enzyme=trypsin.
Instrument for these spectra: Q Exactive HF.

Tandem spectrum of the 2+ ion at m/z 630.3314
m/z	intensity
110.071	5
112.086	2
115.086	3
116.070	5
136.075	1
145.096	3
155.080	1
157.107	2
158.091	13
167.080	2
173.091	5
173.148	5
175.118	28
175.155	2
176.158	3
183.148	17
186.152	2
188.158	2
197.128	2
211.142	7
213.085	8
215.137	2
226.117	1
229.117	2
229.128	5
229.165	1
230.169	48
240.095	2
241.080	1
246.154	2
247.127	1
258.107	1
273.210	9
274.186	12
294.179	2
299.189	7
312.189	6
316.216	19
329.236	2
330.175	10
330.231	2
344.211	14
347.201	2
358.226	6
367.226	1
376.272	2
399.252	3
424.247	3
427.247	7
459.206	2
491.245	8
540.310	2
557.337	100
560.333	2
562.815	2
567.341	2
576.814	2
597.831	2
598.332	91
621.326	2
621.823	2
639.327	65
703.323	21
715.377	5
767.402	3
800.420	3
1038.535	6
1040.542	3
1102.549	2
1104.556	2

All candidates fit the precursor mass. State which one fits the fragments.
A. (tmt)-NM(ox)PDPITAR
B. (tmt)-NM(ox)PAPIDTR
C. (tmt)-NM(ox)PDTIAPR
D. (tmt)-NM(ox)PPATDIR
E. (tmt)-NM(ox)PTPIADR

A, which is (tmt)-NM(ox)PDPITAR. b and y ions matched to peaks: 7 for A, 3 for B, 5 for C, 3 for D and 3 for E.

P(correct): 0.99
Peak identities:
557.337: y5+
598.332: p-CH4SO++
639.327: b4-CH4SO+
230.169: tag ion
175.118: y1+
703.323: b4+
316.216: a1+
344.211: b1+
158.091: y1-NH3+
330.175: y3-NH3+
491.245: b2+
427.247: b2-CH4SO+
312.189: int(PIT)
229.128: y2-NH3+
294.179: int(PIT-H2O)
246.154: y2+
347.201: y3+
621.823: p-NH3++
621.326: p-H2O++
540.310: y5-NH3+
112.086: imm(R-NH3)
157.107: y1-H2O+